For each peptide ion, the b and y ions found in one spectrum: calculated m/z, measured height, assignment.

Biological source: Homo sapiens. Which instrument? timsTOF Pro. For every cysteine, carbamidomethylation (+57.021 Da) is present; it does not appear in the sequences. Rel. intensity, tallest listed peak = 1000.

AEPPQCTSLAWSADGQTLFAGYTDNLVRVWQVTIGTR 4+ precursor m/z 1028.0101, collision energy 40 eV
683.282 | 1000 "b6"
871.361 | 718 "b8"
984.445 | 468 "b9"
989.529 | 218 "y17++"
1025.047 | 481 "y18++"
1055.483 | 641 "b10"
1098.582 | 199 "y19++"
1205.647 | 500 "y21++"

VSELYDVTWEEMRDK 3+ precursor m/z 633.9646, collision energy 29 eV
316.150 | 1000 "b3"
429.234 | 408 "b4"
547.750 | 640 "y8++"
549.281 | 376 "y4"
592.298 | 928 "b5"
597.285 | 824 "y9++"
654.798 | 584 "y10++"
678.324 | 840 "y5"
707.325 | 656 "b6"
736.330 | 896 "y11++"
792.872 | 544 "y12++"
807.367 | 624 "y6"
857.393 | 488 "y13++"
900.909 | 904 "y14++"
993.446 | 440 "y7"
1094.494 | 72 "y8"
1193.562 | 368 "y9"
1222.563 | 152 "b10"

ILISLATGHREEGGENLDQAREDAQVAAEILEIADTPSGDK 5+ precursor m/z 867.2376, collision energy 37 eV
227.175 | 319 "b2"
340.259 | 422 "b3"
503.246 | 717 "y5"
540.376 | 349 "b5"
604.294 | 645 "y6"
611.413 | 476 "b6"
719.321 | 1000 "y7"
790.358 | 572 "y8"
839.431 | 663 "b16++"
903.442 | 392 "y9"
1032.484 | 458 "y10"
1145.568 | 385 "y11"

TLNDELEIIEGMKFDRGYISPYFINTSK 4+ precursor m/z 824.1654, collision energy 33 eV
329.182 | 622 "b3"
573.251 | 418 "b5"
666.845 | 469 "y11++"
686.336 | 725 "b6"
815.378 | 561 "b7"
904.454 | 949 "y15++"
968.502 | 694 "y16++"
969.504 | 826 "y8"
1063.017 | 1000 "b18++"
1127.054 | 663 "y19++"
1169.620 | 561 "y10"
1183.596 | 510 "y20++"

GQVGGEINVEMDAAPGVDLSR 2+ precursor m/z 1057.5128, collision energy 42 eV
375.235 | 476 "y3"
399.199 | 787 "b5"
490.262 | 903 "y4"
528.241 | 893 "b6"
641.325 | 708 "b7"
646.352 | 932 "y6"
743.405 | 845 "y7"
755.368 | 845 "b8"
814.442 | 563 "y8"
854.437 | 1000 "b9"
885.479 | 602 "y9"
1114.520 | 223 "b11"
1131.546 | 466 "y11"
1260.589 | 262 "y12"
1359.657 | 194 "y13"
1371.621 | 660 "b14"

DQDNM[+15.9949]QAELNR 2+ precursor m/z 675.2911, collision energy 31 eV
244.093 | 1000 "b2"
289.162 | 389 "y2"
359.120 | 572 "b3"
402.246 | 494 "y3"
473.163 | 428 "b4"
531.289 | 261 "y4"
602.326 | 739 "y5"
620.198 | 395 "b5"
730.384 | 700 "y6"
748.257 | 311 "b6"
819.294 | 367 "b7"
877.420 | 194 "y7"
991.463 | 150 "y8"
1106.490 | 517 "y9"

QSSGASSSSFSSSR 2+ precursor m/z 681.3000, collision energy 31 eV
303.130 | 902 "b3"
436.215 | 1000 "y4"
583.283 | 750 "y5"
670.315 | 420 "y6"
757.348 | 179 "y7"
779.317 | 179 "b9"
844.380 | 562 "y8"
931.412 | 679 "y9"
1002.449 | 393 "y10"
1146.502 | 866 "y12"

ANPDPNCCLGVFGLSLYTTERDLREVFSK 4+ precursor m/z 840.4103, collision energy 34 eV
383.216 | 313 "y6++"
398.167 | 1000 "b4"
439.758 | 524 "y7++"
609.263 | 605 "b6"
765.425 | 216 "y6"
769.293 | 514 "b7"
822.423 | 638 "y13++"
878.965 | 616 "y14++"
1007.534 | 459 "y17++"
1081.068 | 459 "y18++"
1099.430 | 178 "b10"
1159.113 | 59 "y20++"
1198.498 | 216 "b11"

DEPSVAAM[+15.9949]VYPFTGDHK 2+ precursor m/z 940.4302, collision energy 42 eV
245.077 | 626 "b2"
284.172 | 500 "y2"
342.130 | 444 "b3"
429.162 | 505 "b4"
456.220 | 475 "y4"
528.230 | 434 "b5"
599.267 | 455 "b6"
670.304 | 404 "b7"
801.389 | 1000 "y7"
817.340 | 293 "b8"
916.408 | 217 "b9"
964.452 | 541 "y8"
1063.521 | 293 "y9"
1079.471 | 288 "b10"
1210.556 | 313 "y10"
1281.593 | 313 "y11"
1352.630 | 172 "y12"